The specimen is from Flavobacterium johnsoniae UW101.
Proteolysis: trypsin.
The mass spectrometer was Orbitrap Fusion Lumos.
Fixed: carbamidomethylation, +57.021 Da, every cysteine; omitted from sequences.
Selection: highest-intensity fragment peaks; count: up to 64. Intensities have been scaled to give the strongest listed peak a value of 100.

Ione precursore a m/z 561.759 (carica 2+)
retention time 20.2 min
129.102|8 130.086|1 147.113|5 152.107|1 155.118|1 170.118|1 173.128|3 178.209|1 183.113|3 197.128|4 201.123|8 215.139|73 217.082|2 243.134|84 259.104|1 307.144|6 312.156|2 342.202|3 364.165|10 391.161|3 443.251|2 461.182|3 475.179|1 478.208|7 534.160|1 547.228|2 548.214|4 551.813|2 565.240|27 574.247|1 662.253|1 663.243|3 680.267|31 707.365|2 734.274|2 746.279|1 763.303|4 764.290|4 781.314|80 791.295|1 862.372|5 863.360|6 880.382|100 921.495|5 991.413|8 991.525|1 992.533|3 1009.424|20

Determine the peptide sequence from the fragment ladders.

The precursor, m/z 561.759 with charge state 2+, has neutral mass 1121.503 Da.

y series, C-terminal end first, starting from the mass of water plus a proton (19.018):
y1 147.113: +128.095 = K
y2 307.144: +160.031 = C(+57.02)
y3 364.165: +57.021 = G
y4 478.208: +114.043 = N
y5 565.240: +87.032 = S
y6 680.267: +115.027 = D
y7 781.314: +101.047 = T
y8 880.382: +99.068 = V
y9 1009.424: +129.042 = E
Interval from the last y ion to the full peptide (MH+): 113.09 = L/I

Starting from a proton (1.007), the b series reads from the N-terminus:
b2 243.134: +242.127 = a gap that fits E + L/I, or K + N (order open)
b3 342.202: +99.068 = V
b4 443.251: +101.049 = T

The peptide that matches is LEVTDSNGCK, with a calculated mass of 1121.502 Da. Note that the steps do not separate L from I.

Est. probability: 0.99
Peak assignments: y1-H2O 129.102, y1-NH3 130.086, y1 147.113, int(VT-CO) 173.128, int(VT-H2O) 183.113, int(VT) 201.123, a2 215.139, int(TD) 217.082, b2 243.134, int(SNG) 259.104, y2 307.144, b3 342.202, y3 364.165, y7++ 391.161, b4 443.251, y4-NH3 461.182, y4 478.208, y5-H2O 547.228, y5-NH3 548.214, y5 565.240, y6-H2O 662.253, y6-NH3 663.243, y6 680.267, y7-H2O 763.303, y7-NH3 764.290, y7 781.314, y8-H2O 862.372, y8-NH3 863.360, y8 880.382, y9-H2O 991.413, y9 1009.424